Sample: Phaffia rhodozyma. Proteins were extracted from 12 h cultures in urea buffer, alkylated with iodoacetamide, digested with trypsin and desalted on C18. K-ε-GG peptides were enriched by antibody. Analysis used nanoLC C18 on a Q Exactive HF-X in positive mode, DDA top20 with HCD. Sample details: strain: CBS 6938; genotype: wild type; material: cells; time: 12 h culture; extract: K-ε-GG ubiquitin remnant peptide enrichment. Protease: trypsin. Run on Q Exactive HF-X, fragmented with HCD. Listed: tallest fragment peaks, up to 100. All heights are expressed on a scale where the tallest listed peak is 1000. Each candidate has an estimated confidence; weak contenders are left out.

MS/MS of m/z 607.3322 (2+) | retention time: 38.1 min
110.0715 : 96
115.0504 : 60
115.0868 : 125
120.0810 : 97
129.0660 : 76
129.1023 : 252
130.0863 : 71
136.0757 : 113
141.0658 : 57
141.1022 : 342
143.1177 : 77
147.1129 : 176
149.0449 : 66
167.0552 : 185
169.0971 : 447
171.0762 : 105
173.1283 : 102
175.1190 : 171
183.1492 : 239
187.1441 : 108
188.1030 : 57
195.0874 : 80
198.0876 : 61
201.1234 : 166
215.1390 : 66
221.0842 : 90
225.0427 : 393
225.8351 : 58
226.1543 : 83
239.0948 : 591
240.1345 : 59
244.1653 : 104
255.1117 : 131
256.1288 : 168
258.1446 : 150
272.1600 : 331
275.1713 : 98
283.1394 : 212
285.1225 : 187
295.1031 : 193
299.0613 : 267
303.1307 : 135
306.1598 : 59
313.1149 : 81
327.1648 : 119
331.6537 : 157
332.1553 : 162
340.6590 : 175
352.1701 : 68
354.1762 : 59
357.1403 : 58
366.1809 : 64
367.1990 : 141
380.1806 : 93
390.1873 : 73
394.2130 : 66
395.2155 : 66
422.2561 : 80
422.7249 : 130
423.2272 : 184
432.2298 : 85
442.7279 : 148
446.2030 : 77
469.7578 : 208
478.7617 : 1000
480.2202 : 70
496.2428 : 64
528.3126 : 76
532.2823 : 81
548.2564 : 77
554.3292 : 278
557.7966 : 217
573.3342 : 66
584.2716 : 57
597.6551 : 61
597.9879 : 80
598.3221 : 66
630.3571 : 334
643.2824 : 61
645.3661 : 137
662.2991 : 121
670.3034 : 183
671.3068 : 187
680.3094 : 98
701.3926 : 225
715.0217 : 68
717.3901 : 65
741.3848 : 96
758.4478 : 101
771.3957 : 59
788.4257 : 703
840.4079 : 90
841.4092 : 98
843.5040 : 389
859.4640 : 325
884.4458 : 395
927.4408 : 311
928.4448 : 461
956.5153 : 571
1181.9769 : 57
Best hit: SGIPASAGGGALGAK
Confidence: very strong, 99%
Theoretical neutral mass: 1212.6463 Da; Precursor error: +3.0 ppm; Explained intensity: 29%; Backbone bonds with an ion: 8 of 14; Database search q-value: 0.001; Protein match: RNA polymerase II assessory factor Cdc73p (A0A0F7SNE1); Neutral mass: 1212.650 Da; Order not shown by the fragments: S1-I3, G9-L12, G13-A14
Assigned peaks:
mz,ion
129.1023,y(1)-18
130.0863,y(1)-17
147.1129,y(1)
201.1234,y(2)-17
240.1345,b(3)-18
256.1288,internal PAS
258.1446,b(3)
275.1713,y(3)
327.1648,internal PASA
469.7578,y(12)-18^2
478.7617,y(12)^2
573.3342,y(7)
598.3221,prec-18^2
630.3571,y(8)
701.3926,y(9)
771.3957,y(10)-17
788.4257,y(10)
859.4640,y(11)
956.5153,y(12)